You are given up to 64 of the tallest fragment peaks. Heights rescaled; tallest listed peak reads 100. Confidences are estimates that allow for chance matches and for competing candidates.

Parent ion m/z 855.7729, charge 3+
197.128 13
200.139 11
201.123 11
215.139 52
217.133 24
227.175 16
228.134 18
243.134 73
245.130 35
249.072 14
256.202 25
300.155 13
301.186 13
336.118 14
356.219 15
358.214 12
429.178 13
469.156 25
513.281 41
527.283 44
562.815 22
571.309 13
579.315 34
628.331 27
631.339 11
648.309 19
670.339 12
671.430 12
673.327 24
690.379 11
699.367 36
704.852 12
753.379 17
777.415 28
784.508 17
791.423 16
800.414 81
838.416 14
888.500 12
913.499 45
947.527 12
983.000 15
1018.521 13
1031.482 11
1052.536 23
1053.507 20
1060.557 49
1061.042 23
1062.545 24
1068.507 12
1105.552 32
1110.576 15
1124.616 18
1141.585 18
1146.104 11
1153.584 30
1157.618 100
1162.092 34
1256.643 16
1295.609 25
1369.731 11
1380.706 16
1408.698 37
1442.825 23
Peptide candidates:
- IELSSATQSEINLPFITATPEGPK with a sodium ion in place of a proton (+21.982 Da) (unlocalised) [90%]
Observed mass: 2564.297 Da
Fragment matches:
200.14  internal-IN-CO
201.12  internal-LS
215.14  a2
217.13  internal-PF-CO
228.13  internal-IN
243.13  b2
245.13  internal-PF
301.19  y3
356.22  b3
358.21  internal-LPF
527.28  y5
579.32  y11 2+
628.33  y6
699.37  y7
800.41  y8
913.50  y9
983.00  y18 2+
1018.52  y19 2+
1060.56  y10
1105.55  y21 2+
1153.58  y22-NH3 2+
1157.62  y11
1162.09  y22 2+
1295.61  b12
1380.71  a13
1408.70  b13

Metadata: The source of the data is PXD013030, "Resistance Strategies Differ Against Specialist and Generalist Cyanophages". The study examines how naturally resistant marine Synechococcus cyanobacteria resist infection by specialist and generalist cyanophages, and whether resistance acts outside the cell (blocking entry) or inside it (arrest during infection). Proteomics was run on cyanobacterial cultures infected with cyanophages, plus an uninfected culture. Conditions of this sample: organism: Synechococcus; treatment: cyanophage infection. Enzyme: trypsin. How were the spectra acquired? On Q Exactive, using HCD.